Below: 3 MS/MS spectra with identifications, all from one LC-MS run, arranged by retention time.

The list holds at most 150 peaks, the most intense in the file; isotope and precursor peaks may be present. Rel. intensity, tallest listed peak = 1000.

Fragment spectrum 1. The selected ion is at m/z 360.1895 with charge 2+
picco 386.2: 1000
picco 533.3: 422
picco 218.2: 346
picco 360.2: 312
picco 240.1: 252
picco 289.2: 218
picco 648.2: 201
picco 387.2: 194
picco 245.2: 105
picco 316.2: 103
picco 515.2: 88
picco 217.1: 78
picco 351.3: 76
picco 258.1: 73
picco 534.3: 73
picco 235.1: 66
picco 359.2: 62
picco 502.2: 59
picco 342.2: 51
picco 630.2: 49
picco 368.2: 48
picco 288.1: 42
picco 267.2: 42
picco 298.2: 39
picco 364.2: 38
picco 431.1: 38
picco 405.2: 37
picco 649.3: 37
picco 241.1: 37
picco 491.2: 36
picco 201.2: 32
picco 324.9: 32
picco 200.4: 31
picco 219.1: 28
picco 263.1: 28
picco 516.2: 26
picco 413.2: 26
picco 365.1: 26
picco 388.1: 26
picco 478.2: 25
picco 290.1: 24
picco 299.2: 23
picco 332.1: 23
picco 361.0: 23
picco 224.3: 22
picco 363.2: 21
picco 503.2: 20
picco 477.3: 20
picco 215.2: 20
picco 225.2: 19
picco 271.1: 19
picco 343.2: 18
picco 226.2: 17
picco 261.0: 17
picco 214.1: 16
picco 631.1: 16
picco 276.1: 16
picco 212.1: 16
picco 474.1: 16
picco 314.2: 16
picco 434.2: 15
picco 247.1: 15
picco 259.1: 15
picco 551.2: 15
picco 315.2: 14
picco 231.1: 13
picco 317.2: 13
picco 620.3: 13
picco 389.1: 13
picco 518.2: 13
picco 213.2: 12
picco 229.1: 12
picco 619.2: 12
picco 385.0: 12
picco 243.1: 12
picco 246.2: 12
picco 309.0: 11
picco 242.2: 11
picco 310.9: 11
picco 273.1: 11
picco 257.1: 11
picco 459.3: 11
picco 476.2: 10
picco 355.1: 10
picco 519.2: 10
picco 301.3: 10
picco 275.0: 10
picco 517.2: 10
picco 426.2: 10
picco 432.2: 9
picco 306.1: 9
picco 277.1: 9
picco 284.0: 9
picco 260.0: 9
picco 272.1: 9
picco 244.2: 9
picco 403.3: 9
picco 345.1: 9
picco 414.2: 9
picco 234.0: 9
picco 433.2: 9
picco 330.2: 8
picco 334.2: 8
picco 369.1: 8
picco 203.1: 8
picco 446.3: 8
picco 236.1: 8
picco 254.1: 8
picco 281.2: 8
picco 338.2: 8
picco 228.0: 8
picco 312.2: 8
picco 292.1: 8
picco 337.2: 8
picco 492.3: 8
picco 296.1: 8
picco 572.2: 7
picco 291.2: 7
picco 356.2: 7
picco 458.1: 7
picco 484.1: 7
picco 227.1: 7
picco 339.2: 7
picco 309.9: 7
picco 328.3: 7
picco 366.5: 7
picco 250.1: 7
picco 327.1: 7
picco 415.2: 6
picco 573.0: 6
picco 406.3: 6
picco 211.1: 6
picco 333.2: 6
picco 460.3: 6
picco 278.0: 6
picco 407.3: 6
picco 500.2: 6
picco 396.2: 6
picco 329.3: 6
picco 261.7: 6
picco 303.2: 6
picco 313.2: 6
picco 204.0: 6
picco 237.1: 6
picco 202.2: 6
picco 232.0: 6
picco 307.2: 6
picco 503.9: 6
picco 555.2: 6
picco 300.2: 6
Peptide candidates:
1. ADFPAAK, 0.95
Elemental formula: C33H50N8O10
Matched intensity: 50%
Order not shown by the fragments: A6-K7
Interpreted peaks: 218.2 is y2, 289.2 is y3, 316.2 is b3-H2O, 386.2 is y4, 387.2 is y4 isotope, 413.2 is b4-H2O, 414.2 is b4-H2O isotope, 431.1 is b4, 432.2 is b4 isotope, 502.2 is b5, 503.2 is b5 isotope, 515.2 is y5-H2O, 533.3 is y5, 534.3 is y5 isotope, 648.2 is y6, 649.3 is y6 isotope

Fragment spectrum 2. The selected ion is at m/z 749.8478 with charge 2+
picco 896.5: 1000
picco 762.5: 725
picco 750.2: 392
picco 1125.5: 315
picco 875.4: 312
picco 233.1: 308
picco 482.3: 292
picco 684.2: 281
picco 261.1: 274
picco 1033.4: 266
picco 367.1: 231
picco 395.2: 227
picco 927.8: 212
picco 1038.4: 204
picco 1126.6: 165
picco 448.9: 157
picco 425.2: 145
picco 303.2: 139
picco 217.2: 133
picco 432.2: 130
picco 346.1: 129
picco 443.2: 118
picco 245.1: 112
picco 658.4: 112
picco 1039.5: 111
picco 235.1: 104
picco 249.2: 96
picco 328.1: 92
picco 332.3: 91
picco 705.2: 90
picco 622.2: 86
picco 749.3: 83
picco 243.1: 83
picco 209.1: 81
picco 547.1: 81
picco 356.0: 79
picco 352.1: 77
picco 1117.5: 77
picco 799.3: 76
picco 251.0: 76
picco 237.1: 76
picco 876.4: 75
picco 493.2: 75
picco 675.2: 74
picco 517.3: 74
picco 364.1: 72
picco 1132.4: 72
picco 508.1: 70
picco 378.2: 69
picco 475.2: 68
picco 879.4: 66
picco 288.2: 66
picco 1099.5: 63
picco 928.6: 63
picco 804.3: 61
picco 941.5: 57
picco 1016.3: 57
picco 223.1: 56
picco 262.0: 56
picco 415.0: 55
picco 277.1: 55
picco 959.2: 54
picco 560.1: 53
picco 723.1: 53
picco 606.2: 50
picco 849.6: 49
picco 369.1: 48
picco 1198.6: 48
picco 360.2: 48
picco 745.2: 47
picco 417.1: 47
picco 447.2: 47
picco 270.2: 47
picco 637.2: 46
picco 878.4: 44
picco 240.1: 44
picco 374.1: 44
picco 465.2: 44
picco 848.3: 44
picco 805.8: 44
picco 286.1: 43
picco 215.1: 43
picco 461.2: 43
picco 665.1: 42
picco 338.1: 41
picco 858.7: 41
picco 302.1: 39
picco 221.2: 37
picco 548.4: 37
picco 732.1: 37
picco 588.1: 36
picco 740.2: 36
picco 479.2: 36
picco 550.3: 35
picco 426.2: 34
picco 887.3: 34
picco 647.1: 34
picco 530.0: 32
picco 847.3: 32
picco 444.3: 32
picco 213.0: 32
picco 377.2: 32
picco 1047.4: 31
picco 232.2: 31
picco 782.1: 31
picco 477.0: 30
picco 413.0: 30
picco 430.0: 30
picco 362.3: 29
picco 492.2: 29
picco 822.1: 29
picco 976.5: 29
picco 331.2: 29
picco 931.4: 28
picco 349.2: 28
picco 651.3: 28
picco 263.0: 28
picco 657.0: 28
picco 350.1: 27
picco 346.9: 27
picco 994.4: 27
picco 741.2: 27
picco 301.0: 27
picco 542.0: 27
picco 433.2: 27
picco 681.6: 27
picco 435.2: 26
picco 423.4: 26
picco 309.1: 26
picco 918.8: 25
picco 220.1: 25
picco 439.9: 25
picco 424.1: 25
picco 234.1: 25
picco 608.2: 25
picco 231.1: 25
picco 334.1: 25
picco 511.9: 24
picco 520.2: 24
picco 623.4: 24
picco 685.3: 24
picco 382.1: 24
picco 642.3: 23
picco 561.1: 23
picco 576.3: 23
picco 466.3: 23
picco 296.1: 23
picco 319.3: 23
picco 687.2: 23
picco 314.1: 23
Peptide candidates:
1. EMLSYISQDEQR, 0.99
Elemental formula: C62H99N17O24S
Matched intensity: 27%
Order not shown by the fragments: E1-M2, S7-Q8, Q11-R12
Interpreted peaks: 233.1 is a2, 243.1 is b2-H2O, 261.1 is b2, 286.1 is y2-NH3, 303.2 is y2, 346.1 is a3, 374.1 is b3, 432.2 is y3, 443.2 is b4-H2O, 444.3 is b4-H2O isotope, 461.2 is b4, 547.1 is y4, 762.5 is y6, 875.4 is y7, 876.4 is y7 isotope, 1038.4 is y8, 1039.5 is y8 isotope, 1125.5 is y9, 1126.6 is y9 isotope

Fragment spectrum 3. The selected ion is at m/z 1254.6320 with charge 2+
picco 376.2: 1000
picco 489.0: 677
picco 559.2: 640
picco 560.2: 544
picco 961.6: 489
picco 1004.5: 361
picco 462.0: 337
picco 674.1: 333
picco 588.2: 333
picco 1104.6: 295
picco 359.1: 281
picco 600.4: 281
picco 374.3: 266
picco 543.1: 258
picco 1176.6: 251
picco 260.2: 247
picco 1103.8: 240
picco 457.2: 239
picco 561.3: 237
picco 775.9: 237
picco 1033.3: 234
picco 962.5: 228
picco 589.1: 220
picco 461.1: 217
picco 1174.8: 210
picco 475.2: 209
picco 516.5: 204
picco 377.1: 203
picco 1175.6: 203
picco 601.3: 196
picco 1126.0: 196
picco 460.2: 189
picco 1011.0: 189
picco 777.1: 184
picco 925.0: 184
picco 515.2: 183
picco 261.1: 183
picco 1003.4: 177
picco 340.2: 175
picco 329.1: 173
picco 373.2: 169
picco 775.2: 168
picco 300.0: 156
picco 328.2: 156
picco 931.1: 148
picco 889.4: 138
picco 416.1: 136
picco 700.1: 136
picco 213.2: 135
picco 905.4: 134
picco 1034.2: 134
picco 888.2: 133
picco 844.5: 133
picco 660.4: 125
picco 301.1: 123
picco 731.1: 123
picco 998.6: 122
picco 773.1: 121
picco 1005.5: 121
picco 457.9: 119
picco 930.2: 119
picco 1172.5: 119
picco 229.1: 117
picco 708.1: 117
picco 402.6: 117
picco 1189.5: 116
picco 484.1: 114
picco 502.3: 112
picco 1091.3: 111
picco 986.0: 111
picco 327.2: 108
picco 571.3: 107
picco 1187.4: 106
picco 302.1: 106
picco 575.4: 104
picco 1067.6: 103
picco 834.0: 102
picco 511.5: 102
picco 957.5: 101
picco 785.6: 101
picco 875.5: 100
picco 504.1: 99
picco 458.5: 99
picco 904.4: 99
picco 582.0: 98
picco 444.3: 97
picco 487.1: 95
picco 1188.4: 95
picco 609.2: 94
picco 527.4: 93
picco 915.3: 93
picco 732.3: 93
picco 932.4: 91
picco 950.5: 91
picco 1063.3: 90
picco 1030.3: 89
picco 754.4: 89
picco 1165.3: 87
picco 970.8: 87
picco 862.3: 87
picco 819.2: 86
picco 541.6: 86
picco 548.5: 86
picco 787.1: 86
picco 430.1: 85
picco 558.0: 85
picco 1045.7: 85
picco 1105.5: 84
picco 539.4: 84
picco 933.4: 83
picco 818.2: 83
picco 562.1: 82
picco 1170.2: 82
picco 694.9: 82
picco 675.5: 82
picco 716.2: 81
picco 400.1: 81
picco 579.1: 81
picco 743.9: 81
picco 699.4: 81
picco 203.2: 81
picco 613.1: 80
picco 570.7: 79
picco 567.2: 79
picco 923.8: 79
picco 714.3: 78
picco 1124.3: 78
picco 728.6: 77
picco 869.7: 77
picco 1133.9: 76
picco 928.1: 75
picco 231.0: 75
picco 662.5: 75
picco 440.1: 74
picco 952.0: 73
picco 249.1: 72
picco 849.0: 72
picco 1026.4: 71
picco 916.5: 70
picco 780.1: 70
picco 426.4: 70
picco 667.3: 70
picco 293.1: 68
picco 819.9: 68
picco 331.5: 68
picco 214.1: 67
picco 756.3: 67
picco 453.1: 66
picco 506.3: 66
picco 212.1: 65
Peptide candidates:
1. MEDLVKGDDAIFAATGVTDGELLK, 0.99
Elemental formula: C109H178N26O39S
Matched intensity: 21%
Order not shown by the fragments: M1-D3, G7-D9, A10-I11, A13-T18, L23-K24
Interpreted peaks: 260.2 is y2, 373.2 is y3, 376.2 is b3, 377.1 is b3 isotope, 461.1 is a4, 489.0 is b4, 502.3 is y4, 559.2 is y5, 588.2 is b5, 674.1 is y6, 699.4 is b6-NH3, 716.2 is b6, 756.3 is b7-NH3, 1003.4 is b9, 1174.8 is y12, 1187.4 is b11, 1188.4 is b11 isotope

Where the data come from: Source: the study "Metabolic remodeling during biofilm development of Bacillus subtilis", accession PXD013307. The sample is from Bacillus subtilis subsp. subtilis NCIB 3610 = ATCC 6051 = DSM 10. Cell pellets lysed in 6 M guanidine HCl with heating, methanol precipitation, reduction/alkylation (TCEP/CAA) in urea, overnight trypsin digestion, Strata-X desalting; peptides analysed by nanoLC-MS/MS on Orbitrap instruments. Conditions of this sample: strain: NCIB 3610; material: pellicle biofilm cells; time: 32 h. Proteins were cut into peptides with trypsin. Spectra were acquired by HCD fragmentation. Fragment m/z values are accurate only to about 0.5.